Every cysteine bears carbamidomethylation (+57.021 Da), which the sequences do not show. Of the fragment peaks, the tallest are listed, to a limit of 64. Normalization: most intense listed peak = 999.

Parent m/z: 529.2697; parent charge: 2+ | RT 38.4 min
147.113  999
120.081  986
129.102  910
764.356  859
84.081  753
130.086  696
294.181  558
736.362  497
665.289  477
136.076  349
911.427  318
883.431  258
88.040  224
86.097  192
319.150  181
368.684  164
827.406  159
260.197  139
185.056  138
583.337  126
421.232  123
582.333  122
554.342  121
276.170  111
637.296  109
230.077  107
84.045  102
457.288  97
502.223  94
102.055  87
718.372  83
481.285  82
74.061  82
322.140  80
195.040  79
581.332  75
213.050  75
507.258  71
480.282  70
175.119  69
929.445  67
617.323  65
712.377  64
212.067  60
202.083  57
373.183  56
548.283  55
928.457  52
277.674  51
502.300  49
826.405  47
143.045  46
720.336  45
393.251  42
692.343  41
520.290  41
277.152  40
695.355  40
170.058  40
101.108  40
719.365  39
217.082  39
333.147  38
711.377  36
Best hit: TDREYVFK (prob. 99%)
Modified residues: none; Elemental formula: C48H72N12O15; Calculated mass: 1056.5240 Da; Precursor error: +0.8 ppm; Intensity explained: 74%; Bonds covered: 6 of 7; From protein: Putative lipoprotein (PBR_0087, D8DXQ4); Taxon: Segatella baroniae; Order not fixed by the main ion series: T1-D2
Marked peaks:
147.113  999 y1
120.081  986 imm F
129.102  910 y1-H2O
764.356  859 b6
84.081  753 imm K-NH3
130.086  696 y1-NH3
294.181  558 y2
736.362  497 a6
665.289  477 b5
136.076  349 imm Y
911.427  318 b7
883.431  258 a7
88.040  224 imm D
86.097  192 n/a
319.150  181 n/a
368.684  164 n/a
827.406  159 n/a
260.197  139 n/a
185.056  138 n/a
583.337  126 n/a
421.232  123 y6^2+
582.333  122 n/a
554.342  121 n/a
276.170  111 y2-H2O
637.296  109 a5
230.077  107 n/a
84.045  102 imm E-H2O
457.288  97 n/a
502.223  94 b4
102.055  87 imm E
718.372  83 n/a
481.285  82 n/a
74.061  82 a1
322.140  80 n/a
195.040  79 n/a
581.332  75 n/a
213.050  75 n/a
507.258  71 n/a
480.282  70 n/a
175.119  69 n/a
929.445  67 n/a
617.323  65 n/a
712.377  64 n/a
212.067  60 n/a
202.083  57 n/a
373.183  56 b3
548.283  55 REYV internal
928.457  52 n/a
277.674  51 n/a
502.300  49 n/a
826.405  47 n/a
143.045  46 n/a
720.336  45 n/a
393.251  42 y3
692.343  41 n/a
520.290  41 n/a
277.152  40 y2-NH3
695.355  40 n/a
170.058  40 n/a
101.108  40 imm K
719.365  39 n/a
217.082  39 b2
333.147  38 b5^2+
711.377  36 n/a

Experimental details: Material from Segatella baroniae B14 was analysed. The sample: strain: B14; material: cells; medium: M2-B. Proteins were subjected to digestion with trypsin. MS instrument: Q Exactive HF | fragmentation: HCD.